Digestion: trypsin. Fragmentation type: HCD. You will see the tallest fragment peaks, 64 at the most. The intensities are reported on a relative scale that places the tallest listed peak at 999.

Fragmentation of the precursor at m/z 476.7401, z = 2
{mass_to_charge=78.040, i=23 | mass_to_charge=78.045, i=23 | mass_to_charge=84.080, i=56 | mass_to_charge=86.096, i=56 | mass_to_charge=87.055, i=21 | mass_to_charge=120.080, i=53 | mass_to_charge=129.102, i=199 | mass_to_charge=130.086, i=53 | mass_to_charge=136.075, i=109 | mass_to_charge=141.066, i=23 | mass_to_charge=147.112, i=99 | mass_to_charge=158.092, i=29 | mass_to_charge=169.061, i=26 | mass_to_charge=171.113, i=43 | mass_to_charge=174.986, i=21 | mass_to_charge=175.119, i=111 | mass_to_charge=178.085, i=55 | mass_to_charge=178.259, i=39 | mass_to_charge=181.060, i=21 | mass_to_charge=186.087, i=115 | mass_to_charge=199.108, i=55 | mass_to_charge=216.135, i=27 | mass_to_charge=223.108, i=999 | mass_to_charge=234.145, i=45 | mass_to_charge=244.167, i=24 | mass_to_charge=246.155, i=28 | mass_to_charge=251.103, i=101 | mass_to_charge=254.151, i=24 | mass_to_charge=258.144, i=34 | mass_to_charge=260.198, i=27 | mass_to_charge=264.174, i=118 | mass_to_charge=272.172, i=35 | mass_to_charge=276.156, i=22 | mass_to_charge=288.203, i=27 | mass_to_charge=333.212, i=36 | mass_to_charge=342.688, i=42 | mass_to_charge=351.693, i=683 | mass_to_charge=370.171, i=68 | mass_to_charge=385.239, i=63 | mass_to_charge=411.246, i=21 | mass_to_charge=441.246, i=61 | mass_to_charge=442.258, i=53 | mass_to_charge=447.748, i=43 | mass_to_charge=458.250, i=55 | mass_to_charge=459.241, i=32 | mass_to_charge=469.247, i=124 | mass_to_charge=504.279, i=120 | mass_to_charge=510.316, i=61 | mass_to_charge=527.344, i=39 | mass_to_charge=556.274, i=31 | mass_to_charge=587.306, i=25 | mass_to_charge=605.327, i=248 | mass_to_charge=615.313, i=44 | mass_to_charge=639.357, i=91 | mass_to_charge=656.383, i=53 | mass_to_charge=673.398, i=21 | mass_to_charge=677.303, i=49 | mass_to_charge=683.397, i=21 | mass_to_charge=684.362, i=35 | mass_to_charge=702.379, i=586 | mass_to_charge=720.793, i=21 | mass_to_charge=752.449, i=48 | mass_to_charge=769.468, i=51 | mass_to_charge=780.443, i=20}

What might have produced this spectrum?
SYPTGNVSK
Estimated confidence: very high

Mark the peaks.
immonium K-NH3 84.080
immonium N 87.055
y1-H2O 129.102
y1-NH3 130.086
immonium Y 136.075
y1 147.112
internal PT-CO 171.113
internal PT 199.108
y2-H2O 216.135
a2 223.108
y2 234.145
b2 251.103
y3 333.212
y7-H2O++ 342.688
y7++ 351.693
internal PTGN 370.171
y5 504.279
internal PTGNVS 556.274
y6 605.327
y7-H2O 684.362
y7 702.379

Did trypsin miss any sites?
No site was missed.

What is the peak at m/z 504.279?
The signal at m/z 504.279 is annotated y5: the last 5 residues (GNVSK), charge 1+.

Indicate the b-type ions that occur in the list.
b2.